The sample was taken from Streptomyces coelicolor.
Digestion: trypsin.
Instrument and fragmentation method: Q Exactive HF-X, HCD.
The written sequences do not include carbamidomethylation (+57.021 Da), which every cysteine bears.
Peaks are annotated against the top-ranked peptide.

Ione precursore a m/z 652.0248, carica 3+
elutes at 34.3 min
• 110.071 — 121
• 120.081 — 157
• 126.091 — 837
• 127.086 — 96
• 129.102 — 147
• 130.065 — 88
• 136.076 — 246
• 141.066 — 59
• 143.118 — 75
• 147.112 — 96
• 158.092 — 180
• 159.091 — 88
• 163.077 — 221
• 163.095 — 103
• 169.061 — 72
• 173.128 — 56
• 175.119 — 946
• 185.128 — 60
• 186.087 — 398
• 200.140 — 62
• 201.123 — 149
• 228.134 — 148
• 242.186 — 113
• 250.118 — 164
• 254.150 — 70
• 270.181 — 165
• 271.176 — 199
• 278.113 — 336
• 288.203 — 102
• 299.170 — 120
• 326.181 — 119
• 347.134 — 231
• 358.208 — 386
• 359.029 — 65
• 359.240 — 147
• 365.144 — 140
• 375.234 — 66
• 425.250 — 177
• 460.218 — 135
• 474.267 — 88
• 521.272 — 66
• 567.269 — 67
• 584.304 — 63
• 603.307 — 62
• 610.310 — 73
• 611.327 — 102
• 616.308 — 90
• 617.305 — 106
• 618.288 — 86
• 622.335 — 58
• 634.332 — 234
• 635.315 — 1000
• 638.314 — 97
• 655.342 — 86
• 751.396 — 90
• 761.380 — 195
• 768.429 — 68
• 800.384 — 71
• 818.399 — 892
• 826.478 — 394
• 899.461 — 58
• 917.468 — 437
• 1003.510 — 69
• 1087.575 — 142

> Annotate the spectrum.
{"y1 +R": 175.119, "y2 +I": 288.203, "y3 +A": 359.240, "y4 +D": 474.267, "y5 +E": 603.307, "y7 +GT": 761.380, "y8 +G": 818.399, "y9 +V": 917.468, "y10 +K(ac)": 1087.575, "b2 +AN": 186.087, "b3 +L": 299.170, "b6 +EGV": 584.304, "b7 +A": 655.342, "b8 +I": 768.429, "y8-H2O": 800.384, "y9-H2O": 899.461, "b2-NH3": 169.061, "b7-NH3": 638.314, "b8-NH3": 751.396, "a2": 158.092, "a3": 271.176, "int GVA": 228.134, "immonium K(ac)-NH3": 126.091, "immonium K(ac)": 143.118}

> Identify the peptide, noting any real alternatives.
ANLEGVAIVK(ac)VGGTEDAIR, 99%

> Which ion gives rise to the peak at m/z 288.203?
For m/z 288.203, the assignment is y2: the last 2 residues (IR), charge 1+.